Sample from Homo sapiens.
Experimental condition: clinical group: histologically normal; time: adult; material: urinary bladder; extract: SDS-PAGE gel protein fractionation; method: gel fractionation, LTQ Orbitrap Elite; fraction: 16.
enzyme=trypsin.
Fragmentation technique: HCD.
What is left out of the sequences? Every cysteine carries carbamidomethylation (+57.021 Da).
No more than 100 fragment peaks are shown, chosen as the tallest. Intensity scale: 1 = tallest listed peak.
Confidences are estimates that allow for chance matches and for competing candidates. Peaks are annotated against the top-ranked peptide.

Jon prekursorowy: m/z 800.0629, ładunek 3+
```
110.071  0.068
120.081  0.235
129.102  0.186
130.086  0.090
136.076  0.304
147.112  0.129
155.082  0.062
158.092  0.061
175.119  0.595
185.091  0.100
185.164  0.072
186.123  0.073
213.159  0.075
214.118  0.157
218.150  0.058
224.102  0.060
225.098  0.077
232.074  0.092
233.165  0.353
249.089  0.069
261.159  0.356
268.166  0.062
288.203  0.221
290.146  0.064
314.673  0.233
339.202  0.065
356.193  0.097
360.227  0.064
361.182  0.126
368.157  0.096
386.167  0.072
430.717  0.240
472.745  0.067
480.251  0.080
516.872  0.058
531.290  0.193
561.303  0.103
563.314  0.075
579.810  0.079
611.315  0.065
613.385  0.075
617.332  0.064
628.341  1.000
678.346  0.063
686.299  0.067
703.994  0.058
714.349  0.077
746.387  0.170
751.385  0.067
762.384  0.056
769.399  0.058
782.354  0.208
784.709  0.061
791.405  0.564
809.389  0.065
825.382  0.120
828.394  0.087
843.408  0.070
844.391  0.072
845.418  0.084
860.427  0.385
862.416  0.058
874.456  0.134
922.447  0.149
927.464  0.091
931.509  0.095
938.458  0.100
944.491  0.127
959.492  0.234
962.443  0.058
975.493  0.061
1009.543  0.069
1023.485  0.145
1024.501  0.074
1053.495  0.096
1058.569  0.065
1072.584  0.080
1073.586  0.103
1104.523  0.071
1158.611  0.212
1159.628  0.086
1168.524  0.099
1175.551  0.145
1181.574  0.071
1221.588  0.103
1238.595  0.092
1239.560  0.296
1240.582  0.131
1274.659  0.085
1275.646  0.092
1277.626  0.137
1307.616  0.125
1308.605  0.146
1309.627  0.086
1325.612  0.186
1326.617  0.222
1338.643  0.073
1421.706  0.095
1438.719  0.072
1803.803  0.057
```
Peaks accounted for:
mz,ion
136.076,Y immonium
158.092,y1-17
175.119,y1
268.166,internal PGI
290.146,y2
314.673,y6^2
339.202,internal PGIA
361.182,y3
531.290,y5
611.315,y6-17
628.341,y6
769.399,y15^2
791.405,y7
843.408,b7-18
844.391,b7-17
922.447,y8
1023.485,y9
1181.574,y11
1238.595,y12
1274.659,b12
1307.616,y13-18
1308.605,y13-17
1325.612,y13
1326.617,y13 13C
1438.719,y14
Shortlist:
- [Acetyl]-KDLYANNVLSGGTTMYPGIADR (confidence 0.99)
PTMs: acetylation on the N-terminus
Error: +1.4 ppm
Intensity explained: 36%
Bond coverage: 14 of 21
Residues whose order the peaks leave open: K1-N7, G18-I19